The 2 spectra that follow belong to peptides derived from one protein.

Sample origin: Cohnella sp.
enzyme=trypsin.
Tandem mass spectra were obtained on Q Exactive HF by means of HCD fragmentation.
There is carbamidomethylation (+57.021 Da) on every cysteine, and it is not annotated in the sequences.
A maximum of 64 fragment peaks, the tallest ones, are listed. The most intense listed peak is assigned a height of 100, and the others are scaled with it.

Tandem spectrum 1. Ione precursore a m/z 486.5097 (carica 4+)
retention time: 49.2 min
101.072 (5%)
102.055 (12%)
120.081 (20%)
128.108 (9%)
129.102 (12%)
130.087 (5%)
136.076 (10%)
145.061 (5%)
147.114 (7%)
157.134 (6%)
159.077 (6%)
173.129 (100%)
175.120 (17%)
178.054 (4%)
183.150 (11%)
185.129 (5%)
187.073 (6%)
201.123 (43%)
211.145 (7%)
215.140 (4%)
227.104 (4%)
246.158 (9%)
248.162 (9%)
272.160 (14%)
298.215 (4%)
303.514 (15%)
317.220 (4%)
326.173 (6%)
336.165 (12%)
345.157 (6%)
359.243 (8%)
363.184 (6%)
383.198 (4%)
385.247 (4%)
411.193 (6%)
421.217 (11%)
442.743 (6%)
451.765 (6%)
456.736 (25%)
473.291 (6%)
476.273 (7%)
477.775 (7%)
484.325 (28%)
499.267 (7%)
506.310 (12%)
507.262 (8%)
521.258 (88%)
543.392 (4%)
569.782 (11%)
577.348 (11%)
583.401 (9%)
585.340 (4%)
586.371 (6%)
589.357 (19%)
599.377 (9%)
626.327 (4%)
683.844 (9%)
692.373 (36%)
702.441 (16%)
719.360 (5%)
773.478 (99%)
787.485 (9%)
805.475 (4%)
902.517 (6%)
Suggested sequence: RRGEGDIGAEPIDAFIAR
Certainty: confident, 99%
Lower-ranked matches: none found
Peaks accounted for:
102.055  imm. E
120.081  imm. F
175.120  y1
246.158  y2
326.173  PID internal
336.165  b6^2+
359.243  y3
421.217  b8^2+
451.765  y8^2+
456.736  b9^2+
499.267  b4
506.310  y4
521.258  b10^2+
569.782  b11^2+
577.348  y5
626.327  b12^2+
683.844  b13^2+
692.373  y6
719.360  b14^2+
902.517  y8
Likely co-fragmented peptide: TVAILLDTK (2+, m/z 487.30): y1 147.114, b2 201.123, y2 248.162, b3 272.160, b4 385.247, y4 476.273, y5 589.357, y6 702.441, y7 773.478

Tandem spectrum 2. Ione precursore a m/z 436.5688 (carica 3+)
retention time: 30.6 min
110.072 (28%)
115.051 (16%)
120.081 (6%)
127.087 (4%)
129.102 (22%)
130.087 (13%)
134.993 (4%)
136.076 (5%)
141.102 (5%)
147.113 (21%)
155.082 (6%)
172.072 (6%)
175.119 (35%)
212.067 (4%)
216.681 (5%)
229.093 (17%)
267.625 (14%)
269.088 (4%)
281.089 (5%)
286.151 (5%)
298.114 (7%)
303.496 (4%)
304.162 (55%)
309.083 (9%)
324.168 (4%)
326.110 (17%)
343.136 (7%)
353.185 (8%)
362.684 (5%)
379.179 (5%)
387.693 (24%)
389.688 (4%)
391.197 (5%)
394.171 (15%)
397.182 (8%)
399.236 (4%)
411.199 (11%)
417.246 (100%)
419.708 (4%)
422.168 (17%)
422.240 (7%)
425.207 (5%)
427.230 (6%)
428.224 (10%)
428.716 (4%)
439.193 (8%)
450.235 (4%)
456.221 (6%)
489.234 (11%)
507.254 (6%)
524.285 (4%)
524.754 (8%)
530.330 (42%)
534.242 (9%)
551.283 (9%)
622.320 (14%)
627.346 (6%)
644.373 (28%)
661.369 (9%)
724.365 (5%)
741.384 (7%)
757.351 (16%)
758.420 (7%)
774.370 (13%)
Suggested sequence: HSTAHLMAQAIK
Certainty: confident, 99%
Lower-ranked matches: none found
Peaks accounted for:
110.072  imm. H
129.102  y1-H2O
130.087  y1-NH3
147.113  y1
267.625  b5^2+
324.168  b6^2+
389.688  b7^2+
397.182  b4
425.207  b8^2+
489.234  b9^2+
524.754  b10^2+
530.330  y5
534.242  b5
661.369  y6

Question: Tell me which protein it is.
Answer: Threonine--tRNA ligase (thrS, A0ABT6TCU4, Cohnella hashimotonis).

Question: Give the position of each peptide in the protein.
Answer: HSTAHLMAQAIK (74-85), RRGEGDIGAEPIDAFIAR (618-635).

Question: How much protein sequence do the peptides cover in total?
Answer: They cover 5% of the protein, 30 of its 646 residues.